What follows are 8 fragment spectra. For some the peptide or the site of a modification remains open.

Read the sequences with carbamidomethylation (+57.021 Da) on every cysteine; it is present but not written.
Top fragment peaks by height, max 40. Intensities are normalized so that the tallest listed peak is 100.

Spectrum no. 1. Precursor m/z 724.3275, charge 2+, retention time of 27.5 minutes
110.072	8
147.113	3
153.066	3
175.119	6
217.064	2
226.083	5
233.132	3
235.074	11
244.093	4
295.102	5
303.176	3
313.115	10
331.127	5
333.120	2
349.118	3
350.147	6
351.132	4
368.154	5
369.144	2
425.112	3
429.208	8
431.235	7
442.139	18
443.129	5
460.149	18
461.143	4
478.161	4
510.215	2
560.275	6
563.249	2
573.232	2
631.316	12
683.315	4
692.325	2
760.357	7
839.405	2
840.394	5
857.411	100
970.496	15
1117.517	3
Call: ENSM(ox)LPEAEQQR (confidence 99%)
Peak identities: 175.119: y1, 303.176: y2, 431.235: y3, 560.275: y4, 631.316: y5, 760.357: y6, 857.411: y7, 429.208: y7++, 970.496: y8, 244.093: b2, 331.127: b3, 478.161: b4, 839.405: y7-H2O, 226.083: b2-H2O, 313.115: b3-H2O, 460.149: b4-H2O, 573.232: b5-H2O, 692.325: prec-CH4SO++, 217.064: int(SM(ox)-H2O), 235.074: int(SM(ox)), 349.118: int(NSM(ox))

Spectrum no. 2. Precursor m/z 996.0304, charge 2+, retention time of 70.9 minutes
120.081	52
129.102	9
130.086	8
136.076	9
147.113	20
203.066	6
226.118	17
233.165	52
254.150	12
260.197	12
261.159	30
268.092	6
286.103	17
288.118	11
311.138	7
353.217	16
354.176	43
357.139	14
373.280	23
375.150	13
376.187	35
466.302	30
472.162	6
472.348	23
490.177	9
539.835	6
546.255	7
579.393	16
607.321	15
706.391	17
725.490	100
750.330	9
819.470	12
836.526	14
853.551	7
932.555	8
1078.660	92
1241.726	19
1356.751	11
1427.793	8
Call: FLDSTADYPQQPGVVLIK (confidence 99%)
Peak identities: 147.113: y1, 260.197: y2, 373.280: y3, 472.348: y4, 725.490: y7, 853.551: y8, 1078.660: y10, 539.835: y10++, 1241.726: y11, 1356.751: y12, 1427.793: y13, 261.159: b2, 376.187: b3, 750.330: b7, 129.102: y1-H2O, 130.086: y1-NH3, 836.526: y8-NH3, 546.255: b5-H2O, 233.165: a2, 203.066: int(DS), 226.118: int(PQ), 254.150: int(PGV), 288.118: int(TAD), 353.217: int(PGVV), 354.176: int(PQQ), 375.150: int(DSTA), 466.302: int(PGVVL), 607.321: int(PQQPGV), 120.081: imm. F, 136.076: imm. Y

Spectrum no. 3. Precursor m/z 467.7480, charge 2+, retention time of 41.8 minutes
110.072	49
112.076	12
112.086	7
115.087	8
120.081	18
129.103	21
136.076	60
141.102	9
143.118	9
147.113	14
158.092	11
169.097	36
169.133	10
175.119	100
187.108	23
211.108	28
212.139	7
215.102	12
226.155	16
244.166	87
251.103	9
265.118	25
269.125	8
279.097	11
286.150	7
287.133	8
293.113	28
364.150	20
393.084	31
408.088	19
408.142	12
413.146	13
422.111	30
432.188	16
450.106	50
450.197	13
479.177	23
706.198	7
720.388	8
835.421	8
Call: VDYEAIPK (confidence 98%)
Peak identities: 147.113: y1, 244.166: y2, 720.388: y6, 835.421: y7, 215.102: b2, 129.103: y1-H2O, 226.155: y2-H2O, 187.108: a2, 364.150: int(YEA), 408.142: int(DYE), 479.177: int(DYEA), 136.076: imm. Y

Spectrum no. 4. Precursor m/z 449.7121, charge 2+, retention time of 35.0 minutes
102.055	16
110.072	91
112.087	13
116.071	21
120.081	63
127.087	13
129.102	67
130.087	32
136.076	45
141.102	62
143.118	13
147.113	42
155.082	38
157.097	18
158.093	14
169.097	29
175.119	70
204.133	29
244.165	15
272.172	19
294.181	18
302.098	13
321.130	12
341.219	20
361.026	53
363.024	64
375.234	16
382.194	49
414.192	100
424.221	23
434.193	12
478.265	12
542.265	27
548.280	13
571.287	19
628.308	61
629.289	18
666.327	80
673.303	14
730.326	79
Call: APGMTM(ox)FK (confidence 95%)
Peak identities: 147.113: y1, 294.181: y2, 542.265: y4, 673.303: y5, 730.326: y6, 414.192: y7++, 169.097: b2, 129.102: y1-H2O, 130.087: y1-NH3, 478.265: y4-CH4SO, 666.327: y6-CH4SO, 382.194: y7-CH4SO++, 141.102: a2, 120.081: imm. F

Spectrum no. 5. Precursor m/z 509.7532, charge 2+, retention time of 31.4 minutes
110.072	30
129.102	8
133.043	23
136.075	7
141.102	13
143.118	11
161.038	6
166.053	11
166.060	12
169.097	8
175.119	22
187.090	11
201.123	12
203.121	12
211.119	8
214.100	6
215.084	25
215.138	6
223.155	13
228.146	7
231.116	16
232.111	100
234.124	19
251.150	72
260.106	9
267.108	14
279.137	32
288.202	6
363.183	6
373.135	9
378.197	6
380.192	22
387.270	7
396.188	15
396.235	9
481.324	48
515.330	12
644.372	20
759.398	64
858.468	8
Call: CVDEQVIR (confidence 99%)
Peak identities: 175.119: y1, 288.202: y2, 387.270: y3, 515.330: y4, 644.372: y5, 759.398: y6, 858.468: y7, 260.106: b2, 133.043: a1, 232.111: a2, 373.135: int(DEQ)

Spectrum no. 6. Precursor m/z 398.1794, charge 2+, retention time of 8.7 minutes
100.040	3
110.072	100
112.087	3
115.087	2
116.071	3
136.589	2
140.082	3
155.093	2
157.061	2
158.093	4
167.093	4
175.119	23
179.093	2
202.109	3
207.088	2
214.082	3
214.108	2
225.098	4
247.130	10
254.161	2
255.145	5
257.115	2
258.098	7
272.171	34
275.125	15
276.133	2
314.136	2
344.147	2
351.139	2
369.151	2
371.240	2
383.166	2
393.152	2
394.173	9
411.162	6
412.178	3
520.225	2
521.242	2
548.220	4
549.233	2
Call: HSHSDGR (confidence 70%)
Peak identities: 175.119: y1, 225.098: b2, 158.093: y1-NH3, 207.088: b2-H2O, 344.147: b3-H2O, 110.072: imm. H, 112.087: imm. R-NH3

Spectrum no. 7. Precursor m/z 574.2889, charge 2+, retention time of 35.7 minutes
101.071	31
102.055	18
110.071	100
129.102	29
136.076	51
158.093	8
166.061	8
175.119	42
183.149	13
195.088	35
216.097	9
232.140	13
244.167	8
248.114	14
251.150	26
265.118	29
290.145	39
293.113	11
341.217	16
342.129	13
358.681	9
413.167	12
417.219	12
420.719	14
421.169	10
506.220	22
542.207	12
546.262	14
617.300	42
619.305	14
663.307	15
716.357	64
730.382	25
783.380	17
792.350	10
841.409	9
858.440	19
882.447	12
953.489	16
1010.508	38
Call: HGAVSVMQYR (confidence 99%)
Peak identities: 175.119: y1, 783.380: y6, 882.447: y7, 953.489: y8, 1010.508: y9, 195.088: b2, 158.093: y1-NH3, 248.114: b3-H2O, 417.219: int(VSVM), 101.071: imm. Q, 110.071: imm. H, 136.076: imm. Y

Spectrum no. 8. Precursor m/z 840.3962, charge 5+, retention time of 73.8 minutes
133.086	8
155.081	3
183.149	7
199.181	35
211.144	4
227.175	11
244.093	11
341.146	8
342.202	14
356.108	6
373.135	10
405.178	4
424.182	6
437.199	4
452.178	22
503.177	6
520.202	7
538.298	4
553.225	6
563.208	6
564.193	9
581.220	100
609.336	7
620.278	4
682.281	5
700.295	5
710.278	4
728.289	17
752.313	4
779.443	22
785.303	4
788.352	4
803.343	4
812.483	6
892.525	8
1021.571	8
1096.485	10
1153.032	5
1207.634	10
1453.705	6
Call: IIGATAHYVNDNLDEGPIIMQDVIHVDHTYTAEDMMR (confidence 60%)
Peak identities: 437.199: y3, 752.313: y6, 803.343: y13++, 1096.485: y18++, 1153.032: y19++, 227.175: b2, 199.181: a2

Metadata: Digestion enzyme: trypsin. Run on Q Exactive HF, fragmented with HCD.